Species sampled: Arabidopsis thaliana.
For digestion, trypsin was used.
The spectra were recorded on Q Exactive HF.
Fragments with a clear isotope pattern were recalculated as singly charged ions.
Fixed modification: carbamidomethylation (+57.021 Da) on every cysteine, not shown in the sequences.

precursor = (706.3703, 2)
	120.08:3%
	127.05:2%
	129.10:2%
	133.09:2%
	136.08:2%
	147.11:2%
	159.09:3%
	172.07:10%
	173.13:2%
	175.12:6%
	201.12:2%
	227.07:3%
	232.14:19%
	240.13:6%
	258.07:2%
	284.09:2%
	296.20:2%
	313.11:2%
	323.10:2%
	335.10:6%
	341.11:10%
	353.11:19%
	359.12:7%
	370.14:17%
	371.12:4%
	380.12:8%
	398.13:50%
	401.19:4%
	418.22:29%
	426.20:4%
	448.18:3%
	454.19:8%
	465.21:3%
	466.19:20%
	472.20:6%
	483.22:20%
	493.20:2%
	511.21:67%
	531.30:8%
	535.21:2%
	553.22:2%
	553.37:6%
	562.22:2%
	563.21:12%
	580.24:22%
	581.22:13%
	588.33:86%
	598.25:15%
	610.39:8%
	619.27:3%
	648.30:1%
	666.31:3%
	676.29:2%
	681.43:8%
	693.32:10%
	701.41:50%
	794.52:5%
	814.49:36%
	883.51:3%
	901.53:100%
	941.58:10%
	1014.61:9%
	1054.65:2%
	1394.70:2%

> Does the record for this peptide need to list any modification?
Yes, it has cyclisation to pyroglutamate on the N-terminus.

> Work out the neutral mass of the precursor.
1410.726 Da; that is (m/z − 1.00728) times 2.

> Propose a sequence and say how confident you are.
(-17.03)-QDGNISLIGLWGR
Est. probability: 0.99

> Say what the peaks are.
159.09 immonium W
172.07 GN internal
173.13 IS-CO internal
175.12 y1
201.12 IS internal
227.07 b2
232.14 y2
284.09 b3
370.14 a4
380.12 b4-H2O
398.13 b4
401.19 y3-NH3
418.22 y3
483.22 a5
493.20 b5-H2O
511.21 b5
531.30 y4
580.24 b6-H2O
581.22 b6-NH3
588.33 y5
598.25 b6
693.32 b7-H2O
701.41 y6
814.49 y7
883.51 y8-H2O
901.53 y8
1014.61 y9

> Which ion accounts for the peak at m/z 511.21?
The ion b5 gives the peak at m/z 511.21; it corresponds to the first 5 residues (QDGNI), charge 1+.

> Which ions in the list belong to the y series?
y1, y2, y3, y4, y5, y6, y7, y8 and y9.